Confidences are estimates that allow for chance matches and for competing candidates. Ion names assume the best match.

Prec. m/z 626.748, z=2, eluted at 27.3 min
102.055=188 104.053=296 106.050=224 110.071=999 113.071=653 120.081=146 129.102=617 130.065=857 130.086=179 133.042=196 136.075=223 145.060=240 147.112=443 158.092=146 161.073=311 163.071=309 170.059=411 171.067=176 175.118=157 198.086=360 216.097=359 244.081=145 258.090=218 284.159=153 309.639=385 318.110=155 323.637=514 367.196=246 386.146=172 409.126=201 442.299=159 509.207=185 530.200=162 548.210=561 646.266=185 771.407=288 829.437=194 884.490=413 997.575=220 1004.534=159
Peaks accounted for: 106.050 y1, 163.071 y2, 548.210 y6, 145.060 b2, 216.097 b3, 530.200 y6-18, 198.086 b3-18, 133.042 immonium C(cam)
Putative IDs:
1. GSALDC(cam)TPC(cam)GAGS: 85%
Modifications: carbamidomethylation on C6 and carbamidomethylation on C9; Molecular formula: C47H77N15O21S2; Calculated mass: 1251.4860 Da; Share of listed intensity explained: 20%; Bonds covered: 5 of 12; Cleavage: one end was not made by the enzyme; Order taken from the database: G1-S2, L4-T7, P8-A11

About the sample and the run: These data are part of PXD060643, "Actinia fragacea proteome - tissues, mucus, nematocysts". Biological source: Actinia fragacea. Experimental condition: extract: SDT buffer protein extract, trypsin digest. Protease for the digest: trypsin. For these measurements the instrument was Q Exactive HF and fragmentation was done by HCD.